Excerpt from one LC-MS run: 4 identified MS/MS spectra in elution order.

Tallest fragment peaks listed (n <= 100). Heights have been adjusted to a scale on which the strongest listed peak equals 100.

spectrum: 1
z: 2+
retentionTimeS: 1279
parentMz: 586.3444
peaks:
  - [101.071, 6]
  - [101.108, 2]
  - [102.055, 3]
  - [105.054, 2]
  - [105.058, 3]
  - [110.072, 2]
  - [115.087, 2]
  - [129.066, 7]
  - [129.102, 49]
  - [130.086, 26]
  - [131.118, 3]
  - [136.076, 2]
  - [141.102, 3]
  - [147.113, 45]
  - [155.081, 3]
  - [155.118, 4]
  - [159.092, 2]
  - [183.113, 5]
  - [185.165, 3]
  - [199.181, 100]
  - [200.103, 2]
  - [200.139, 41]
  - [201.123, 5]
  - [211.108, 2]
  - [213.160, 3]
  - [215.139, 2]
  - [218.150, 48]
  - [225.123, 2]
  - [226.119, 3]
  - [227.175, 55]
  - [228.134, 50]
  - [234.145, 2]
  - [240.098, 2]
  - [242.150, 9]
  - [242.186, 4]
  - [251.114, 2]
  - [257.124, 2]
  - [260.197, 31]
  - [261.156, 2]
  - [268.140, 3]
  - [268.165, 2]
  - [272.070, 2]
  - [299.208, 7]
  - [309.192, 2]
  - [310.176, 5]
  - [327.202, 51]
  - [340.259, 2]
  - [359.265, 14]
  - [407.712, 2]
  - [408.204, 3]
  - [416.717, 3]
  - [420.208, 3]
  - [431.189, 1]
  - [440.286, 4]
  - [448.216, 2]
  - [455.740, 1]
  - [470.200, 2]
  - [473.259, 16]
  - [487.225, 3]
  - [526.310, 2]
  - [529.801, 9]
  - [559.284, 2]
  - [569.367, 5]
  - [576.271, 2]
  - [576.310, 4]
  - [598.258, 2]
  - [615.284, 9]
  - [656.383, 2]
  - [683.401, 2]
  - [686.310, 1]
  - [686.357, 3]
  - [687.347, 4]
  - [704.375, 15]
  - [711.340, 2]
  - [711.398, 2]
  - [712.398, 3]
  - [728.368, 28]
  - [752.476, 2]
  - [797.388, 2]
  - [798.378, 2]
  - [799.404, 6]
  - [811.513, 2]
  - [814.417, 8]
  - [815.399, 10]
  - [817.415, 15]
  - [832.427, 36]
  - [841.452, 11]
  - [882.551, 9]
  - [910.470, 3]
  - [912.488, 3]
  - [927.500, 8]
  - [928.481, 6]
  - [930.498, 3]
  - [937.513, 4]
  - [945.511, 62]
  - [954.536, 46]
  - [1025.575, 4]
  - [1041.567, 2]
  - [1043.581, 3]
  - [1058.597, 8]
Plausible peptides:
#1 LLLQQRSDAK: 0.99
Precursor error: +1.9 ppm | Neutral mass: 1170.674 Da
Annotation:
| m/z | ion |
|---|---|
| 199.181 | a2 |
| 945.511 | y8 |
| 227.175 | b2 |
| 129.102 | y1-H2O |
| 218.150 | y2 |
| 954.536 | b8 |
| 147.113 | y1 |
| 200.139 | y2-H2O |
| 832.427 | y7 |
| 130.086 | y1-NH3 |
| 473.259 | y8²⁺ |
| 704.375 | y6 |
| 815.399 | y7-NH3 |
| 529.801 | y9²⁺ |
| 242.150 | int LQ |
| 1058.597 | y9 |
| 814.417 | y7-H2O |
| 927.500 | y8-H2O |
| 928.481 | y8-NH3 |
| 101.071 | immonium Q |
| 201.123 | y2-NH3 |
| 576.310 | y5 |
| 1025.575 | b9 |
| 687.347 | y6-NH3 |
| 937.513 | b8-NH3 |
| 416.717 | y7²⁺ |
| 686.357 | y6-H2O |
| 420.208 | y4 |
| 487.225 | int QRSD |
| 408.204 | y7-NH3²⁺ |
| 101.108 | immonium K |
| 340.259 | b3 |
| 752.476 | b6 |
| 526.310 | int LQQR |
| 407.712 | y7-H2O²⁺ |
| 559.284 | y5-NH3 |
| 1041.567 | y9-NH3 |
| 257.124 | int QQ |

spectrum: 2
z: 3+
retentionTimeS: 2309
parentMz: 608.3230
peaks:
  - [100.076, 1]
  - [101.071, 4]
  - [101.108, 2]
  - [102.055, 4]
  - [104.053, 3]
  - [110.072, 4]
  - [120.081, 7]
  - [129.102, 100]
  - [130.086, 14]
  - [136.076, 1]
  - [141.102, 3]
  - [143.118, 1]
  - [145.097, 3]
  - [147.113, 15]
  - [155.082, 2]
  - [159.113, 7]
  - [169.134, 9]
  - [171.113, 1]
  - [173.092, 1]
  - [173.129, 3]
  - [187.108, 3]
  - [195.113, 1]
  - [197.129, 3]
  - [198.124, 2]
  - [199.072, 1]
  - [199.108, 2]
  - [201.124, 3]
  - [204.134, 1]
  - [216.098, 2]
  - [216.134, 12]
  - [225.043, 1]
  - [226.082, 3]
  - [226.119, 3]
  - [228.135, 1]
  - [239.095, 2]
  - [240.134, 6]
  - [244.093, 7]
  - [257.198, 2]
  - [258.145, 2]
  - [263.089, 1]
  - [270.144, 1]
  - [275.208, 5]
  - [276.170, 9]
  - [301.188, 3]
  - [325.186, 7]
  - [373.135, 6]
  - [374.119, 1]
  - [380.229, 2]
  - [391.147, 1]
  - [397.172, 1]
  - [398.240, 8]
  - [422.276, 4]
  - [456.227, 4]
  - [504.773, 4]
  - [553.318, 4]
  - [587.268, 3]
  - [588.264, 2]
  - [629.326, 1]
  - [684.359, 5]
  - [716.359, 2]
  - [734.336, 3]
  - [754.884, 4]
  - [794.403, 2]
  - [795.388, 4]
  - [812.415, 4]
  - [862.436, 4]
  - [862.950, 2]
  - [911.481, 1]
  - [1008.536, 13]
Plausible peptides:
#1 VSKNEEKPVQMMFKK: 0.99
Precursor error: -0.5 ppm | Neutral mass: 1821.947 Da
Annotation:
| m/z | ion |
|---|---|
| 129.102 | y1-H2O |
| 147.113 | y1 |
| 130.086 | y1-NH3 |
| 1008.536 | y8 |
| 325.186 | int PVQ |
| 159.113 | a2 |
| 120.081 | immonium F |
| 373.135 | int NEE |
| 275.208 | y2 |
| 684.359 | y5 |
| 504.773 | y8²⁺ |
| 102.055 | immonium E |
| 553.318 | y4 |
| 101.071 | immonium Q |
| 456.227 | int PVQM |
| 812.415 | y6 |
| 795.388 | y6-NH3 |
| 422.276 | y3 |
| 754.884 | y12²⁺ |
| 587.268 | int PVQMM |
| 187.108 | b2 |
| 104.053 | immonium M |
| 734.336 | int PVQMMF |
| 101.108 | immonium K |
| 257.198 | y2-H2O |
| 391.147 | int QMM |
| 911.481 | y7 |

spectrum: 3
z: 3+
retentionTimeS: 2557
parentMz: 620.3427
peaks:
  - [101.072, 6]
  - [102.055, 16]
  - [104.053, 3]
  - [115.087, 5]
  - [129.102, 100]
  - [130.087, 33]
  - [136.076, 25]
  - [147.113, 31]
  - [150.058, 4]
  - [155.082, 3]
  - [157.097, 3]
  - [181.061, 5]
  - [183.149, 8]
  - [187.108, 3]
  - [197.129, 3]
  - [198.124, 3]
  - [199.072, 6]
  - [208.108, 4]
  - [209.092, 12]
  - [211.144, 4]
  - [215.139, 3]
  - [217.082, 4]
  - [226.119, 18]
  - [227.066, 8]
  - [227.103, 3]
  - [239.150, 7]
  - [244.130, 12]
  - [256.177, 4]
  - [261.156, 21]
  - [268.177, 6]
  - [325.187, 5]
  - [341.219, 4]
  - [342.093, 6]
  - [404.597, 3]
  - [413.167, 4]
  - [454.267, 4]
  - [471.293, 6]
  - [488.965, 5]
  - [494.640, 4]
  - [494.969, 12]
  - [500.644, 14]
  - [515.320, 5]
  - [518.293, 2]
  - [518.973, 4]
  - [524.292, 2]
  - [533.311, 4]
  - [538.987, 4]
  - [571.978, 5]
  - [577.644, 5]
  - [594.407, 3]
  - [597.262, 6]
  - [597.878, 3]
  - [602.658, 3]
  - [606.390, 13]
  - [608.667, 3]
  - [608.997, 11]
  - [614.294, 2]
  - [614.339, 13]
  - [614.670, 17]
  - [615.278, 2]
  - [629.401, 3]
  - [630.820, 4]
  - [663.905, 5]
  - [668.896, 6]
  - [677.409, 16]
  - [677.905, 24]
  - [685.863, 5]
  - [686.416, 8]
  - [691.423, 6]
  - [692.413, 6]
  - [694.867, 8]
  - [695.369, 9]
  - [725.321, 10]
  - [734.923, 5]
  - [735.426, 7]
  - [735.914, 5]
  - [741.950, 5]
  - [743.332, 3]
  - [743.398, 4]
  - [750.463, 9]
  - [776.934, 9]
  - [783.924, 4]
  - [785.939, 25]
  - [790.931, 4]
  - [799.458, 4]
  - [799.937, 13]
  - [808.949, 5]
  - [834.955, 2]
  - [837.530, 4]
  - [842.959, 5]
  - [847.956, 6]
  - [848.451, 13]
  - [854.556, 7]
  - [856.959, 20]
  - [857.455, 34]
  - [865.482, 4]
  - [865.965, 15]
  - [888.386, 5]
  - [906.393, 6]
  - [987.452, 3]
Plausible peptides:
#1 EDDVRQYVVRKPLNK: 0.99
Precursor error: +0.1 ppm | Neutral mass: 1858.006 Da
Annotation:
| m/z | ion |
|---|---|
| 129.102 | y1-H2O |
| 857.455 | b14²⁺ isotope |
| 130.087 | y1-NH3 |
| 147.113 | y1 |
| 136.076 | immonium Y |
| 261.156 | y2 |
| 856.959 | b14²⁺ |
| 614.670 | parent-NH3³⁺ |
| 102.055 | a1 |
| 500.644 | y12³⁺ |
| 799.937 | b13²⁺ |
| 848.451 | b14-NH3²⁺ |
| 614.339 | parent-H2O³⁺ |
| 244.130 | y2-NH3 |
| 725.321 | b6-H2O |
| 695.369 | b11²⁺ isotope |
| 750.463 | y12²⁺ |
| 227.066 | b2-H2O |
| 694.867 | b11²⁺ |
| 854.556 | y7 |
| 342.093 | b3-H2O |
| 692.413 | y11-NH3²⁺ |
| 101.072 | immonium Q |
| 847.956 | b14-H2O²⁺ |
| 597.262 | b5-H2O |
| 471.293 | y4 |
| 906.393 | b7 |
| 685.863 | b11-H2O²⁺ |
| 888.386 | b7-H2O |
| 325.187 | int PLN |
| 741.950 | y12-NH3²⁺ |
| 790.931 | b13-H2O²⁺ |
| 538.987 | y13³⁺ |
| 743.398 | b12²⁺ |
| 799.458 | y13-NH3²⁺ |
| 454.267 | y4-NH3 |
| 630.820 | b10²⁺ |
| 217.082 | a2 |
| 865.482 | y14²⁺ |
| 837.530 | y7-NH3 |
| 987.452 | b8-H2O |
| 743.332 | b6 |
| 615.278 | b5 |

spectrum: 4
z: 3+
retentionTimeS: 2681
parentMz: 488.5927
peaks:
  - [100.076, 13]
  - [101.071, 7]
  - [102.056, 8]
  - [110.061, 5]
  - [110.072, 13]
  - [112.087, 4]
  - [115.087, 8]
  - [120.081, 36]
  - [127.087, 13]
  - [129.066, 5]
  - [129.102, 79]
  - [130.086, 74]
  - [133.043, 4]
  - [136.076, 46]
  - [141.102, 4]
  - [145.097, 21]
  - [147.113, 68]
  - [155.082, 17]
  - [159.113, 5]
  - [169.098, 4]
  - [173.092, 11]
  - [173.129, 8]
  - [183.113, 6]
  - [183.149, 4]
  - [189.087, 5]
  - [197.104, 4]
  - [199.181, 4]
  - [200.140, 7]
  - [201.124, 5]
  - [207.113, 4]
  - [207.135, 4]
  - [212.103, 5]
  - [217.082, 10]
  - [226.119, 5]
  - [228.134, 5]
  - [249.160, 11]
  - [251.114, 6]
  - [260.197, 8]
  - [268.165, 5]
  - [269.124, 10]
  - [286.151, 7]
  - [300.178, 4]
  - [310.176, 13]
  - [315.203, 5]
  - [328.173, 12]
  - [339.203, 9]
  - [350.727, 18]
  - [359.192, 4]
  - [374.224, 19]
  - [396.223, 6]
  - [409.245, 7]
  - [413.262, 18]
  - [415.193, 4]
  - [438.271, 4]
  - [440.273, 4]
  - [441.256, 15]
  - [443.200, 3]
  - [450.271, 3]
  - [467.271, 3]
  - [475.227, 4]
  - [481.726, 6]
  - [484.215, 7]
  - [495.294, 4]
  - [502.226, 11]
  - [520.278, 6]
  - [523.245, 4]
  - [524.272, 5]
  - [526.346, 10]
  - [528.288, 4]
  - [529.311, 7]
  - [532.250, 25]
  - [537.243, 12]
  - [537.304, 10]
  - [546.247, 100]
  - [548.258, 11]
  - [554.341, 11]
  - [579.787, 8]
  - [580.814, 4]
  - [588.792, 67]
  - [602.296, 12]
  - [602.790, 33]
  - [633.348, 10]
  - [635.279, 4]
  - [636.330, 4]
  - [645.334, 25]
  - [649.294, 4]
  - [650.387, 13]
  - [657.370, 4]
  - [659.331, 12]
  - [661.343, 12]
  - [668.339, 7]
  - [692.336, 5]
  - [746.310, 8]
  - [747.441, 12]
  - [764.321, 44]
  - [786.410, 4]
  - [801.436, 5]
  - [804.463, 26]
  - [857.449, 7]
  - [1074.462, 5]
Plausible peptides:
#1 ERESFDGRNILK: 0.99
Precursor error: +2.3 ppm | Neutral mass: 1462.756 Da
Annotation:
| m/z | ion |
|---|---|
| 546.247 | b9²⁺ |
| 129.102 | y1-H2O |
| 130.086 | y1-NH3 |
| 147.113 | y1 |
| 764.321 | b6 |
| 120.081 | immonium F |
| 602.790 | b10²⁺ |
| 350.727 | y6²⁺ |
| 441.256 | int GRNI |
| 328.173 | int GRN |
| 659.331 | b11²⁺ |
| 537.243 | b9-H2O²⁺ |
| 502.226 | b4 |
| 269.124 | b2-NH3 |
| 102.056 | a1 |
| 746.310 | b6-H2O |
| 260.197 | y2 |
| 286.151 | b2 |
| 484.215 | b4-H2O |
| 1074.462 | b9-NH3 |
| 649.294 | b5 |
| 112.087 | immonium R-NH3 |
| 415.193 | b3 |
| 443.200 | int DGRN |

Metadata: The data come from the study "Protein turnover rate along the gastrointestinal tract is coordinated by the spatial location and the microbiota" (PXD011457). Taxonomy: Mus musculus. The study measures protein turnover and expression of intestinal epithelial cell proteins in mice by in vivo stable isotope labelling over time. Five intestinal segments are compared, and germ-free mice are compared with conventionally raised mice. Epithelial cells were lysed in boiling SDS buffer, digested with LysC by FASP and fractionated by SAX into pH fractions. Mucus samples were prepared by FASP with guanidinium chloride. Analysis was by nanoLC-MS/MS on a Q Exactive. The sample: fraction: SAX fraction pH 11. The experiment used HCD for fragmentation.